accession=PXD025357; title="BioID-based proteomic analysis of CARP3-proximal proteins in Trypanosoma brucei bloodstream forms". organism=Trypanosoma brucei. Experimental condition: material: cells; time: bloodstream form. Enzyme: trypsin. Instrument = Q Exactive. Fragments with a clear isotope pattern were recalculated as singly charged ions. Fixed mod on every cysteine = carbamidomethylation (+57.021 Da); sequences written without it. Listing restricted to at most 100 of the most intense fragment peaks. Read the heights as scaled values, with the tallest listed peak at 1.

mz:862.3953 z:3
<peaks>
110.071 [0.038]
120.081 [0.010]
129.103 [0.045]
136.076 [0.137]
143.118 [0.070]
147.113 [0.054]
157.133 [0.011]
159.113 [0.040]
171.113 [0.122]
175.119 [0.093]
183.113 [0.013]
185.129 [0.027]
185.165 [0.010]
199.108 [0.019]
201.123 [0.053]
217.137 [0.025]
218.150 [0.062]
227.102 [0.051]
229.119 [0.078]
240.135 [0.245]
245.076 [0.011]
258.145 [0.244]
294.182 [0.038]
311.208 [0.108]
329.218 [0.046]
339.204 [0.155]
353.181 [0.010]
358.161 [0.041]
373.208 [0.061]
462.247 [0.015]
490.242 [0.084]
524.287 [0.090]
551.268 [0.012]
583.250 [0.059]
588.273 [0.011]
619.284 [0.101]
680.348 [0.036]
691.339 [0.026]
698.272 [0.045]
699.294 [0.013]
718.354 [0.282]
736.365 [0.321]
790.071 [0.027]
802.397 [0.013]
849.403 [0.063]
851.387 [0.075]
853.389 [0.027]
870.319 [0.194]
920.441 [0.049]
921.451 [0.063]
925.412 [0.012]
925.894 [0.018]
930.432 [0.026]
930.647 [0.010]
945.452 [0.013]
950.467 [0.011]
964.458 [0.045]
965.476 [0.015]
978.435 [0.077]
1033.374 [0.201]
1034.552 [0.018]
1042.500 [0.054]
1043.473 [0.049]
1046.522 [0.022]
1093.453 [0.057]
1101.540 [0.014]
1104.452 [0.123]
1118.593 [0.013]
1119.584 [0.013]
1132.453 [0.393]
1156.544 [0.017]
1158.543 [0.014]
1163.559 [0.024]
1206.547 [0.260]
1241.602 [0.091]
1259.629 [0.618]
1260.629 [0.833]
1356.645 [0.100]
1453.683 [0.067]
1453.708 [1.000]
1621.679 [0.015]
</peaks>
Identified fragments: 175.119 y1 +R, 524.287 y4 +VYS, 736.365 y6 +PD, 851.387 y7 +D, 964.458 y8 +L, 1101.540 y9 +H, 551.268 y9^2+, 1158.543 y10 +G, 1356.645 y12 +PT, 1453.708 y13 +P, 583.250 b5, 698.272 b6 +D, 870.319 b8 +GD, 1033.374 b9 +Y, 1132.453 b10 +V, 1621.679 b15, 925.412 b17^2+ +LD, 718.354 y6-18, 1241.602 y11-18, 849.403 y15-18^2+, 1104.452 a10, 171.113 internal PT-28, 199.108 internal PT, 201.123 internal LD-28, 229.119 internal LD, 245.076 internal ED, 294.182 internal VPP, 353.181 internal PPTG, 490.242 internal PPTGH, 110.071 immonium H, 136.076 immonium Y
Likeliest peptide: (-17.03)-QRAEDDGDYVPPTGHLDPDVYSR
Confidence in the match: 90%
Modifications: cyclisation to pyroglutamate on the N-terminus | Formula: C111H161N31O41 | Monoisotopic mass: 2584.1466 Da | Precursor mass error: +6.7 ppm | Intensity explained: 49% | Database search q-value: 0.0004 | Residues whose order the peaks leave open: Q1-D5, G7-D8, P12-T13, P18-D19, V20-S22